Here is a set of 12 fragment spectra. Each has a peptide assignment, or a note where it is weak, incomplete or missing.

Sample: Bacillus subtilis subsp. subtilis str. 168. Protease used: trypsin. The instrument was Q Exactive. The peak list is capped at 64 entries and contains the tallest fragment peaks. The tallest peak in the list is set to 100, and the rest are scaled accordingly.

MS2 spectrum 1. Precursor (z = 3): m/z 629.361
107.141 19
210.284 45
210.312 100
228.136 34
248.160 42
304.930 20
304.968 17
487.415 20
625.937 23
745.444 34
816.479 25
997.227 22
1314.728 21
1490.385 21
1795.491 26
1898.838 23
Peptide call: INMIEATALLAGIIVDTK (confidence 0.60)
Fragment assignments: 228.136 = b2; 248.160 = y2; 745.444 = y7; 816.479 = y8

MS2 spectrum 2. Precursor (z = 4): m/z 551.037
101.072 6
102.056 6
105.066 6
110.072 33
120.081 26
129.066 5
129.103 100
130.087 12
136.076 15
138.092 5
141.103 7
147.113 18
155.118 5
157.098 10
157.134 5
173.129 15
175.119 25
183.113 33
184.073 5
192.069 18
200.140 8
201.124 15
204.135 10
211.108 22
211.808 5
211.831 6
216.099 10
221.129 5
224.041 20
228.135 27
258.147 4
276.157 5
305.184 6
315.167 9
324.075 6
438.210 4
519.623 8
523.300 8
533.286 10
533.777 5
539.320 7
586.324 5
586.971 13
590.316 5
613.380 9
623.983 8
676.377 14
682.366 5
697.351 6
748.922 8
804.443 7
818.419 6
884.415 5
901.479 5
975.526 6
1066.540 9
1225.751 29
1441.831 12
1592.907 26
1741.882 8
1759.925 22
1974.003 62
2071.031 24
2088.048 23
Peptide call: LNSQSDDTDIRRAELALQR (confidence 0.90)
Protein: ATP synthase epsilon chain (atpC, P37812)
Fragment assignments: 101.072 = Q immonium; 102.056 = E immonium; 175.119 = y1; 200.140 = a2; 211.108 = b2-NH3; 228.135 = b2; 315.167 = b3; 519.623 = y13 3+; 586.971 = y15 3+; 613.380 = y10 2+; 1225.751 = y10; 1441.831 = y12; 1741.882 = y15-NH3; 1974.003 = y17; 2071.031 = y18-NH3; 2088.048 = y18

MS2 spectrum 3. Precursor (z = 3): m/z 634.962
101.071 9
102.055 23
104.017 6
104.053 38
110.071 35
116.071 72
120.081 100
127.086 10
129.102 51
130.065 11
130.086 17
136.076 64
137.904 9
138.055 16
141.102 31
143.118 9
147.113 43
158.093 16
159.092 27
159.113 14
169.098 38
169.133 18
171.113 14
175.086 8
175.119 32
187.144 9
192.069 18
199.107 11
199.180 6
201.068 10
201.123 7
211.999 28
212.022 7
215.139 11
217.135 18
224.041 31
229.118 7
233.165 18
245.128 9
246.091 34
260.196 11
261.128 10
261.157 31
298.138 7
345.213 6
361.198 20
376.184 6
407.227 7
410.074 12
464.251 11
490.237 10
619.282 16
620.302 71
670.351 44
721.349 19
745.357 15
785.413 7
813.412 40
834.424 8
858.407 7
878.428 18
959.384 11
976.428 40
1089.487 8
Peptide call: MNFGNVSTAM[+15.9949]ITPFDNK (confidence 0.90)
Protein: 4-hydroxy-tetrahydrodipicolinate synthase (dapA, Q04796)
Fragment assignments: 104.053 = M immonium; 120.081 = F immonium; 129.102 = y1-H2O; 130.086 = y1-NH3; 147.113 = y1; 246.091 = b2; 261.157 = y2; 376.184 = y3; 620.302 = y5; 721.349 = y6; 834.424 = y7

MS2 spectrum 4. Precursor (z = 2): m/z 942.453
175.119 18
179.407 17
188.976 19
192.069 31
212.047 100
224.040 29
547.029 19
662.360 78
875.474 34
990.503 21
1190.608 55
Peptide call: TTGC[+71.0371]M[+15.9949]ITVDGGVPAAFTR (confidence 0.90)
Protein: Uncharacterized oxidoreductase YuxG (yuxG, P40747)
Fragment assignments: 175.119 = y1; 662.360 = y6; 875.474 = y9; 990.503 = y10; 1190.608 = y12

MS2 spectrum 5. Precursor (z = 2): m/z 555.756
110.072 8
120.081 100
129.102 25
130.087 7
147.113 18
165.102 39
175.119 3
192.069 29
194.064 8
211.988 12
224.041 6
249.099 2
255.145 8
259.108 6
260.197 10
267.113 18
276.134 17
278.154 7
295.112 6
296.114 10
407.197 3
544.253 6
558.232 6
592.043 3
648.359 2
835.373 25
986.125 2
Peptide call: FQYQHEMK (confidence 0.99)
Protein: tRNA uridine 5-carboxymethylaminomethyl modification enzyme MnmG (mnmG, P25812)
Fragment assignments: 110.072 = H immonium; 120.081 = F immonium; 129.102 = y1-H2O; 130.087 = y1-NH3; 147.113 = y1; 259.108 = b2-NH3; 276.134 = b2; 278.154 = y2; 407.197 = y3; 544.253 = y4; 558.232 = int(YQHE); 835.373 = y6

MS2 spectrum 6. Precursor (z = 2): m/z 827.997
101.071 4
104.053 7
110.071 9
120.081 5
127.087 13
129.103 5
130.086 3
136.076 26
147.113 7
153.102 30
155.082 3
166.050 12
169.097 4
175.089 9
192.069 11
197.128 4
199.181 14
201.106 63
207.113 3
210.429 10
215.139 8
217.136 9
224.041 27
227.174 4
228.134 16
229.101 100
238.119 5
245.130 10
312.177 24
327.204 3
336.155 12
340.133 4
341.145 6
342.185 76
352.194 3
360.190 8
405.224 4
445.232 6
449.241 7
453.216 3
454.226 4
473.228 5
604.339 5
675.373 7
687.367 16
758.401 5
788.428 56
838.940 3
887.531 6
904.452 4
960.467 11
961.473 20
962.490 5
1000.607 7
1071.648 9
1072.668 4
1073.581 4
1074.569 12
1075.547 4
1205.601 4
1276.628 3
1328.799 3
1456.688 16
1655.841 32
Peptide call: LNVSGLALVIANTNKK (confidence 0.90)
Protein: Galactokinase (galK, P39574)
Fragment assignments: 129.103 = y1-H2O; 130.086 = y1-NH3; 147.113 = y1; 228.134 = b2; 327.204 = b3; 454.226 = b5-NH3; 604.339 = y5; 675.373 = y6; 887.531 = y8; 1000.607 = y9; 1071.648 = y10; 1328.799 = y13

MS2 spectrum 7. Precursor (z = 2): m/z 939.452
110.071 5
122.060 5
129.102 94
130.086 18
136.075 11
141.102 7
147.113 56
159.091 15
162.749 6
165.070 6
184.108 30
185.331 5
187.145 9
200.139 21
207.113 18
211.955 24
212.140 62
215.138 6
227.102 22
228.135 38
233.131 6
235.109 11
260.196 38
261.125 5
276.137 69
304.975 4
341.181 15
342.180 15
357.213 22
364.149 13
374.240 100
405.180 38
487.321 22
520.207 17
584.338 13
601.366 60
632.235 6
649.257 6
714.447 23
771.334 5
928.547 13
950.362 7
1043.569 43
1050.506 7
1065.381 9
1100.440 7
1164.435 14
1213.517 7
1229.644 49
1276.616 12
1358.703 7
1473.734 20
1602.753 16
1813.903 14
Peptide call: M[+15.9949]KEDEWDDVININLK (confidence 0.99)
Protein: 3-oxoacyl-[acyl-carrier-protein] reductase FabG (fabG, P51831)
Fragment assignments: 129.102 = y1-H2O; 130.086 = y1-NH3; 147.113 = y1; 159.091 = W immonium; 200.139 = int(IN-CO); 212.140 = b2-CH4SO; 228.135 = int(IN); 260.196 = y2; 276.137 = b2; 341.181 = b3-CH4SO; 357.213 = y3-NH3; 374.240 = y3; 405.180 = b3; 487.321 = y4; 520.207 = b4; 584.338 = y5-NH3; 601.366 = y5; 632.235 = b5-NH3; 649.257 = b5; 714.447 = y6; 771.334 = b6-CH4SO; 928.547 = y8; 950.362 = b7; 1043.569 = y9; 1065.381 = b8; 1164.435 = b9; 1229.644 = y10; 1358.703 = y11; 1473.734 = y12; 1602.753 = y13

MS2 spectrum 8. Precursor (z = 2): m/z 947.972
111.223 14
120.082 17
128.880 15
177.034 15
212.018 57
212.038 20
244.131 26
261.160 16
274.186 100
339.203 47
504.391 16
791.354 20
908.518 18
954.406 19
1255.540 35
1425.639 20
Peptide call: GVSLLGIDSVYC[+71.0371]PMDVR (confidence 0.90)
Protein: Putative quinone oxidoreductase YhfP (yhfP, O07615)
Fragment assignments: 244.131 = b3; 274.186 = y2; 339.203 = b4-H2O; 791.354 = y6; 954.406 = y7; 1255.540 = y10; 1425.639 = y12

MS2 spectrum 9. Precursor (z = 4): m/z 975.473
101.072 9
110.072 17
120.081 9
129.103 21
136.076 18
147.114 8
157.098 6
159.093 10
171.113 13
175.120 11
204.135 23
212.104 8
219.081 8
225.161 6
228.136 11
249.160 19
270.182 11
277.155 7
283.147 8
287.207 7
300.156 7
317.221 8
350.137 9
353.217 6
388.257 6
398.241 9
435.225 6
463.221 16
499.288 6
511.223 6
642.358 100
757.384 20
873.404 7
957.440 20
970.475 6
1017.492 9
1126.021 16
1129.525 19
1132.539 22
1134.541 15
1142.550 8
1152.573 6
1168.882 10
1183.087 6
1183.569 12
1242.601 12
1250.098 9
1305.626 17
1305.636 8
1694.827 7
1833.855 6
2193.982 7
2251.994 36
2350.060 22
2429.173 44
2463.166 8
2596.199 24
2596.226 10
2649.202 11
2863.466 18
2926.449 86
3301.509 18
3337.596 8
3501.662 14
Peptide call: LGVQTVAVDSYEHAPAMQVAHNSYVVDM[+15.9949]LDPEQIR (confidence 0.90)
Protein: Formate-dependent phosphoribosylglycinamide formyltransferase (purT, P39771)
Fragment assignments: 101.072 = Q immonium; 110.072 = H immonium; 136.076 = Y immonium; 171.113 = b2; 175.120 = y1; 270.182 = b3; 398.241 = b4; 499.288 = b5; 642.358 = y5; 757.384 = y6; 1017.492 = y8; 1132.539 = y9; 1694.827 = y14; 2429.173 = y21; 3301.509 = y29; 3337.596 = b31-NH3; 3501.662 = y31

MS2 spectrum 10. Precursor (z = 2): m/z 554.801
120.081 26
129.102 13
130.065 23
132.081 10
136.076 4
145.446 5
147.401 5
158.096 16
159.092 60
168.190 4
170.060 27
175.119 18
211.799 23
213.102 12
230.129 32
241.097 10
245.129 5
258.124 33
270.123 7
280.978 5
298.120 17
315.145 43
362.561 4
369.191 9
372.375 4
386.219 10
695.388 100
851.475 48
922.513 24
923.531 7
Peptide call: WAGVPFYIR (confidence 0.99)
Protein: Glucose-6-phosphate 1-dehydrogenase (zwf, P54547)
Fragment assignments: 120.081 = F immonium; 136.076 = Y immonium; 159.092 = W immonium; 175.119 = y1; 230.129 = a2; 245.129 = int(PF); 258.124 = b2; 315.145 = b3; 695.388 = y5; 851.475 = y7; 922.513 = y8

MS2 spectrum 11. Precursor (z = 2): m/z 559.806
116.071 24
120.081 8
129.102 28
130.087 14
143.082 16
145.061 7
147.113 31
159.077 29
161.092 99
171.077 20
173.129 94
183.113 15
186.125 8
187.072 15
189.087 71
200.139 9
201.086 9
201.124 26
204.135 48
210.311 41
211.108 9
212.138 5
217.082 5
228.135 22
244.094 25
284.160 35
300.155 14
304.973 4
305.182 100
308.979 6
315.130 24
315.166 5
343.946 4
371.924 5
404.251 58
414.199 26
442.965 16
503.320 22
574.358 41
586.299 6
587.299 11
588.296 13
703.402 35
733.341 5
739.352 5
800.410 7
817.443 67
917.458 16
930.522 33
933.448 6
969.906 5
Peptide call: TSLNEAVVTGK (confidence 0.99)
Protein: Acetyl-coenzyme A carboxylase carboxyl transferase subunit beta (accD, C0SP93)
Fragment assignments: 129.102 = y1-H2O; 130.087 = y1-NH3; 147.113 = y1; 159.077 = int(TG); 161.092 = a2; 171.077 = b2-H2O; 173.129 = int(SL-CO); 183.113 = int(SL-H2O); 186.125 = y2-H2O; 189.087 = b2; 200.139 = int(LN-CO); 201.086 = int(EA); 201.124 = int(SL); 204.135 = y2; 228.135 = int(LN); 244.094 = int(NE); 284.160 = b3-H2O; 300.155 = int(EAV); 305.182 = y3; 315.130 = int(NEA); 315.166 = int(SLN); 404.251 = y4; 414.199 = int(NEAV); 503.320 = y5; 574.358 = y6; 703.402 = y7; 800.410 = y8-NH3; 817.443 = y8; 930.522 = y9

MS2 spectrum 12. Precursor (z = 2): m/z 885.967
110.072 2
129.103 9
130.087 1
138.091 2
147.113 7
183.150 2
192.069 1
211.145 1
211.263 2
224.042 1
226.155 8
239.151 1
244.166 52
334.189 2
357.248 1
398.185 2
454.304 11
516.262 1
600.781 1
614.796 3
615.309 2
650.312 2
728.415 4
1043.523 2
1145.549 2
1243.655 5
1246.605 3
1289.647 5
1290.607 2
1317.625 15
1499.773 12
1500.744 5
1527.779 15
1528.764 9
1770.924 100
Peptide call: VRMEVLGGC[+71.0371]ETAPLPK (confidence 0.90)
Protein: Putative formate dehydrogenase YrhE (yrhE, Q795Y4)
Fragment assignments: 129.103 = y1-H2O; 130.087 = y1-NH3; 147.113 = y1; 183.150 = int(PL-CO); 211.145 = int(PL); 226.155 = y2-H2O; 239.151 = b2-NH3; 244.166 = y2; 357.248 = y3; 454.304 = y4; 516.262 = b4; 614.796 = b11-H2O 2+; 650.312 = b12-H2O 2+; 728.415 = b6; 1043.523 = y10; 1145.549 = b10; 1246.605 = b11; 1289.647 = a12; 1317.625 = b12; 1499.773 = a14; 1527.779 = b14; 1770.924 = parent